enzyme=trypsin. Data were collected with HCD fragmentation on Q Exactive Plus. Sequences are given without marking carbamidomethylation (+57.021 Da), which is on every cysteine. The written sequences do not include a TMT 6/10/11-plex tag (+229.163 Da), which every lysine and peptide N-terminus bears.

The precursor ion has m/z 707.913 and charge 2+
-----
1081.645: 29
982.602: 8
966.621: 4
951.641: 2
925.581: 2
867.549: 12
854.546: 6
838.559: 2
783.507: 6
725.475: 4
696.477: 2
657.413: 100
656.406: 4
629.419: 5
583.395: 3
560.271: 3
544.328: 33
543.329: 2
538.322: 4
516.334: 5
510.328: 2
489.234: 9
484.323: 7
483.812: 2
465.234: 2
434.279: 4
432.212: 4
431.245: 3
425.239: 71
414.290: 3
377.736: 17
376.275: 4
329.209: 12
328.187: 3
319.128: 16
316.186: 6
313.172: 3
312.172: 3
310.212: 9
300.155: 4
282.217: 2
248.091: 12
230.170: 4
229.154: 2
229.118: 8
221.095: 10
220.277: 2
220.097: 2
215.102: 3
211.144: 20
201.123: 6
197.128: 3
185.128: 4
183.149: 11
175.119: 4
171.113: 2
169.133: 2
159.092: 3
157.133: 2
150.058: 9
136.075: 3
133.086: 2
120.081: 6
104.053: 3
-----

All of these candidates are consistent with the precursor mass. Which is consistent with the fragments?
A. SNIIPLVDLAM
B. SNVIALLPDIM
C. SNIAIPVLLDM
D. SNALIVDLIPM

Option A. b and y ions that find a matching peak: 8 for A, 2 for B, 3 for C and 2 for D.

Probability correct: 0.99
Marked peaks:
m/z 104.053: imm. M
m/z 150.058: y1
m/z 221.095: y2
m/z 230.170: intact tag
m/z 300.155: internal DLA
m/z 310.212: internal PLV
m/z 328.187: internal LVD
m/z 425.239: internal PLVD
m/z 431.245: b2
m/z 516.334: a3
m/z 538.322: internal PLVDL
m/z 544.328: b3
m/z 629.419: a4
m/z 657.413: b4
m/z 867.549: b6
m/z 966.621: b7
m/z 1081.645: b8